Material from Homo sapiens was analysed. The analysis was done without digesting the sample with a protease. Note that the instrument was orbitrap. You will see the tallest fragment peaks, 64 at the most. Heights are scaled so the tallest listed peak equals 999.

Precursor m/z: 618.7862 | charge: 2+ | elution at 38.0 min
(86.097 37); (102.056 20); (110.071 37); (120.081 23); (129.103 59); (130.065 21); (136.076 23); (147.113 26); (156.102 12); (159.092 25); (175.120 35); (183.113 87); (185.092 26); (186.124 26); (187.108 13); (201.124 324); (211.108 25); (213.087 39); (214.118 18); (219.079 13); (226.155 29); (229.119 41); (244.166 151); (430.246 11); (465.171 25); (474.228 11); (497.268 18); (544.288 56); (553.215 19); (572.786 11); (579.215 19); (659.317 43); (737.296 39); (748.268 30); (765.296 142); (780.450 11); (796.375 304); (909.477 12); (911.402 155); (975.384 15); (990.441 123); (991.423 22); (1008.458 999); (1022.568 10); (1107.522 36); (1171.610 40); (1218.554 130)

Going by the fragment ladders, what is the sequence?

For the precursor at m/z 618.7862 in charge state 2+, the neutral mass is 1235.558 Da.

y fragments, read from the C-terminus, starting with one water and one proton (19.018):
y1 147.113: +128.095 = K
y2 244.166: +97.053 = P
y3 430.246: +186.080 = W
y4 544.288: +114.042 = N
y5 659.317: +115.029 = D
y6 796.375: +137.058 = H
y7 911.402: +115.027 = D
y8 1008.458: +97.056 = P
y9 1107.522: +99.064 = V
What is left from the last y ion to MH+: 129.04 = E

The spectrum matches EVPDHDNWPK, whose calculated mass is 1235.557 Da.

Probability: 0.99
Annotation:
102.056	a1
110.071	imm. H
129.103	y1-H2O
147.113	y1
159.092	imm. W
185.092	int PD-CO
201.124	a2
211.108	b2-H2O
213.087	int PD
226.155	y2-H2O
229.119	b2
244.166	y2
430.246	y3
465.171	int PDHD
544.288	y4
553.215	int HDNW
579.215	int PDHDN
659.317	y5
765.296	int PDHDNW
796.375	y6
911.402	y7
990.441	y8-H2O
991.423	y8-NH3
1008.458	y8
1107.522	y9